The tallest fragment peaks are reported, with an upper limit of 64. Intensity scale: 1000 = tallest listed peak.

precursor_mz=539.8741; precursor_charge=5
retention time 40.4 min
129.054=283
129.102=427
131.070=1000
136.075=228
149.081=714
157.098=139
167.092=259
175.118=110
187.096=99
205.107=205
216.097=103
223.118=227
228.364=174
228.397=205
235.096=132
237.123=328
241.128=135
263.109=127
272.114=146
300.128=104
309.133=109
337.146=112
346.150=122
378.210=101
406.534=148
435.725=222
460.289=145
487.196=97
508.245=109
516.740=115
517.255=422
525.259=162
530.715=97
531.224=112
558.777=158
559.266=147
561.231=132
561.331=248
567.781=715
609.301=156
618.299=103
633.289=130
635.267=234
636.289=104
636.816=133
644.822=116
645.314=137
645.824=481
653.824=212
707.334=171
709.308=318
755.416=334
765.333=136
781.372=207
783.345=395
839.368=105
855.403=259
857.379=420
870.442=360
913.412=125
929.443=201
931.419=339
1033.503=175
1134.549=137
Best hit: GDAKKYSQGNVSAVGVTYDGHTALTR
How sure: 90%
Other possibilities: n/a
Molecular formula: C115H183N35O40 | Calculated monoisotopic mass: 2694.3362 Da | Backbone bonds with an ion: 11 of 25 | Precursor neutral mass: 2694.334 Da
Matched peaks:
129.054=283 (?)
129.102=427 (?)
131.070=1000 (?)
136.075=228 (immonium Y)
149.081=714 (?)
157.098=139 (?)
167.092=259 (?)
175.118=110 (y1)
187.096=99 (?)
205.107=205 (?)
216.097=103 (a3)
223.118=227 (?)
228.364=174 (?)
228.397=205 (?)
235.096=132 (?)
237.123=328 (?)
241.128=135 (?)
263.109=127 (?)
272.114=146 (?)
300.128=104 (internal QGN)
309.133=109 (?)
337.146=112 (?)
346.150=122 (?)
378.210=101 (y7++)
406.534=148 (?)
435.725=222 (y8++)
460.289=145 (y4)
487.196=97 (?)
508.245=109 (y9-H2O++)
516.740=115 (b10-NH3++)
517.255=422 (y9++)
525.259=162 (b10++)
530.715=97 (?)
531.224=112 (?)
558.777=158 (y10-H2O++)
559.266=147 (y10-NH3++)
561.231=132 (?)
561.331=248 (y5)
567.781=715 (y10++)
609.301=156 (b18+++)
618.299=103 (b12++)
633.289=130 (?)
635.267=234 (?)
636.289=104 (?)
636.816=133 (y12-H2O++)
644.822=116 (b13-H2O++)
645.314=137 (b13-NH3++)
645.824=481 (y12++)
653.824=212 (b13++)
707.334=171 (?)
709.308=318 (?)
755.416=334 (y7)
765.333=136 (?)
781.372=207 (?)
783.345=395 (?)
839.368=105 (?)
855.403=259 (?)
857.379=420 (?)
870.442=360 (y8)
913.412=125 (?)
929.443=201 (?)
931.419=339 (?)
1033.503=175 (y9)
1134.549=137 (y10)

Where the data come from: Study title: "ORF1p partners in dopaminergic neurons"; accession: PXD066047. The study identifies protein partners of endogenous LINE-1 ORF1p in differentiated dopaminergic neurons (human LUHMES and mouse MN9D) by immunoprecipitation with ORF1p antibodies versus rabbit IgG control, followed by quantitative LC-MS/MS. The sample: material: differentiated dopaminergic neurons. Proteolysis: trypsin. Instrument: Orbitrap Exploris 480 (fragmentation by HCD).